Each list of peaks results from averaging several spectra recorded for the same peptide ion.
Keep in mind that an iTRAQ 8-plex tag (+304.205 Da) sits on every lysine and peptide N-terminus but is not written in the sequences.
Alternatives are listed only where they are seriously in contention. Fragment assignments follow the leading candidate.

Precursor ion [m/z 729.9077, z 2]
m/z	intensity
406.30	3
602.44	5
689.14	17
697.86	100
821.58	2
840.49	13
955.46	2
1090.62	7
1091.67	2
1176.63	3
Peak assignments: 406.30 is b1 +T, 821.58 is y5-H2O, 602.44 is b3-H2O
Suggested sequence: TVDGPSM(+15.99)K (prob. 0.60) / other (prob. 0.40)

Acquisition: Source organism: Arabidopsis thaliana. The method of fragmentation was CID. The fragment scans are low resolution (about ±0.5 m/z).